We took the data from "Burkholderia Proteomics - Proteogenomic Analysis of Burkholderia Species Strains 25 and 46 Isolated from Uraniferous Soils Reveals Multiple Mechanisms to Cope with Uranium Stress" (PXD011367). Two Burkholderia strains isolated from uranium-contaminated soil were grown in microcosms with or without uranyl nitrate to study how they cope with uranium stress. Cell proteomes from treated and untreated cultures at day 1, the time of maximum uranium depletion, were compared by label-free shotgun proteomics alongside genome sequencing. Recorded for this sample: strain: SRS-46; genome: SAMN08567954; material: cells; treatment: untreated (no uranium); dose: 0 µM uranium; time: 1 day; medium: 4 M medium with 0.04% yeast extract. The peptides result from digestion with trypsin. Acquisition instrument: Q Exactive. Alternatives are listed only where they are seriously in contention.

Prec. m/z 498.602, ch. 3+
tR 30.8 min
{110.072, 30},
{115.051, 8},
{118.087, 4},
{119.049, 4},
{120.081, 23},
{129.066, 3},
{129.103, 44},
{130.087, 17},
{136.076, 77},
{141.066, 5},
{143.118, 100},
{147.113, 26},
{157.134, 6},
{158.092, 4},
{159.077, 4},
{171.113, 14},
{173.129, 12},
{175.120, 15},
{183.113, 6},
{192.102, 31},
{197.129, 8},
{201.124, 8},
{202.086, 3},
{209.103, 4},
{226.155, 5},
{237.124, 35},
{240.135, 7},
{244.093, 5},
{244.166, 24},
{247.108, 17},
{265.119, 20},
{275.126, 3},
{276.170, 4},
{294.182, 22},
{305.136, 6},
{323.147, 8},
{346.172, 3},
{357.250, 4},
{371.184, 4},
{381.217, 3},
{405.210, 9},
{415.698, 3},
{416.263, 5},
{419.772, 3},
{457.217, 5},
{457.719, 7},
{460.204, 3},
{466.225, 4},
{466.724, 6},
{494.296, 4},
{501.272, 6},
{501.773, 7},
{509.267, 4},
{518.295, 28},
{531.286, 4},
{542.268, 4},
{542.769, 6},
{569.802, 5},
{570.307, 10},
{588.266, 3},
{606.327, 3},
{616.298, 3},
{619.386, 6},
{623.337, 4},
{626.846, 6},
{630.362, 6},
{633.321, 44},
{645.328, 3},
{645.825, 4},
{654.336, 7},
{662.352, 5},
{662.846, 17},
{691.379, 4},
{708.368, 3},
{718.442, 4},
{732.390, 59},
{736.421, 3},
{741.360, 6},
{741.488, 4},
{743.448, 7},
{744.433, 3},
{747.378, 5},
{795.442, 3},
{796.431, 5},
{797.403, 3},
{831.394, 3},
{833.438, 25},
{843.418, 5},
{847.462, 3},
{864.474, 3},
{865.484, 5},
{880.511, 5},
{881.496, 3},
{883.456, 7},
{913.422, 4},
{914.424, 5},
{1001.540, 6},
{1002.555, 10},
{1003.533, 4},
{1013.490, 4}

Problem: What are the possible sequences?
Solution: {"GINAHHQLETVFK": "99%"}

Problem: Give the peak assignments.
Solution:
110.072 → H immonium
120.081 → F immonium
129.103 → y1-H2O
130.087 → y1-NH3
143.118 → a2
147.113 → y1
171.113 → b2
197.129 → y3^2+
276.170 → y2-H2O
294.182 → y2
323.147 → int(NAH)
460.204 → int(NAHH)
494.296 → y4
501.272 → y8^2+
501.773 → y8^2+ iso1
542.268 → b10-H2O^2+
542.769 → b10-NH3^2+
569.802 → y9^2+
623.337 → y5
662.352 → y11^2+
736.421 → y6
847.462 → y7-NH3
864.474 → y7
1001.540 → y8
Another precursor seems to contribute: YTVDLTER/2 at m/z 498.75, with y1 175.120, b2 265.119, y3 405.210, y4 518.295, y5 633.321, y6 732.390, y7 833.438